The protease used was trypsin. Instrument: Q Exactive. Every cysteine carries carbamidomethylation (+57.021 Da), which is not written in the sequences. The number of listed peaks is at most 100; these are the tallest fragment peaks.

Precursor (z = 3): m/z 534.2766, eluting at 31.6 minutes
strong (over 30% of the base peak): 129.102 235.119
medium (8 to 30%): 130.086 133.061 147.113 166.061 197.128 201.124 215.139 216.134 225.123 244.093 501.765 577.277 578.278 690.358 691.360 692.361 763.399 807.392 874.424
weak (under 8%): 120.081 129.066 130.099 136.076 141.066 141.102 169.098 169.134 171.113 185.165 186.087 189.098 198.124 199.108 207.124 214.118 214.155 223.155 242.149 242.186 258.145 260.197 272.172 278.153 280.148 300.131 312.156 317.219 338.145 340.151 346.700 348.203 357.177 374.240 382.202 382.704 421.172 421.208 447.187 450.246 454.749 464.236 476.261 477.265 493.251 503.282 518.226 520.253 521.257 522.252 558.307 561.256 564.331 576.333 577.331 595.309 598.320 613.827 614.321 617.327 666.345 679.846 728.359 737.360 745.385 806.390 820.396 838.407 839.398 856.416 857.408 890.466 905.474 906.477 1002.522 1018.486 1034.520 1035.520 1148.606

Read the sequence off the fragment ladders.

Precursor record: m/z 534.2766 | charge 3+ | neutral mass 1599.808 Da.

Here is the y series, read from the C-terminus and starting from water plus a proton (19.018):
y1 147.113: +128.095 = K
y2 260.197: +113.084 = L/I
y3 374.240: +114.043 = N
y4 503.282: +129.042 = E
y5 617.327: +114.045 = N
y6 745.385: +128.058 = Q
y7 874.424: +129.039 = E
y8 1002.522: +128.098 = K
The last y ion falls 598.29 short of MH+, which corresponds to residues not identified by this step

That gives (598.29 Da)KEQNENLK; these steps do not settle the rest. L = Leu or Ile.

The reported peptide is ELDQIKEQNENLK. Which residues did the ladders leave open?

- ELDQI: calculated 598.296, observed 598.29
Its calculated mass is 1599.810 Da, and the precursor gives 1599.808.

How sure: 0.99
Annotated peaks:
m/z 129.102: y1-H2O
m/z 130.086: y1-NH3
m/z 147.113: y1
m/z 215.139: a2
m/z 225.123: b2-H2O
m/z 242.186: y2-H2O
m/z 260.197: y2
m/z 340.151: b3-H2O
m/z 357.177: int LDQ
m/z 374.240: y3
m/z 493.251: y8-NH3^2
m/z 501.765: y8^2
m/z 503.282: y4
m/z 558.307: y9^2
m/z 613.827: y10-NH3^2
m/z 617.327: y5
m/z 679.846: y11^2
m/z 728.359: y6-NH3
m/z 745.385: y6
m/z 856.416: y7-H2O
m/z 857.408: y7-NH3
m/z 874.424: y7
m/z 1002.522: y8